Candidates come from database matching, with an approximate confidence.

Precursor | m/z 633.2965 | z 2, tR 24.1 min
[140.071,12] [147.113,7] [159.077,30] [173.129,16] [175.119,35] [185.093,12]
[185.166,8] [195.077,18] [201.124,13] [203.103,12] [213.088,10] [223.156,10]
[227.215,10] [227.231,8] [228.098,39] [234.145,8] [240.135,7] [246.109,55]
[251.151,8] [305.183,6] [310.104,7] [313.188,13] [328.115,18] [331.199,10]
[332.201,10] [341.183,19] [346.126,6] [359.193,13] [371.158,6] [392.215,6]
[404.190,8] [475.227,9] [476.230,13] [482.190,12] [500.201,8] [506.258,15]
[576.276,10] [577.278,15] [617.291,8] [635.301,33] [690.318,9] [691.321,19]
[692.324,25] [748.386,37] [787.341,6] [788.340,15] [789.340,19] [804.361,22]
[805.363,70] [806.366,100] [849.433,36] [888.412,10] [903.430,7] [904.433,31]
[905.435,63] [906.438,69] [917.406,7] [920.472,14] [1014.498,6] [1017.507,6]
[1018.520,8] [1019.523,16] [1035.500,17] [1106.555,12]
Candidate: ETDATLENSASK
ID confidence: confident, 99%
Formula: C50H84N14O24
Monoisotopic mass: 1264.5783 Da
Intensity explained: 28%
Observed mass: 1264.578 Da
Assignments: y1 (147.113); a2 (203.103); b2-H2O (213.088); internal-SAS-H2O (228.098); y2 (234.145); internal-SAS (246.109); y3 (305.183); b3-H2O (328.115); b3 (346.126); y4 (392.215); b5-H2O (500.201); y5 (506.258); y6-H2O (617.291); y6 (635.301); y7 (748.386); y8 (849.433); y9 (920.472); y10 (1035.500)

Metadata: Derived from Danio rerio. Proteins were subjected to digestion with trypsin. Peptide fragmentation: HCD.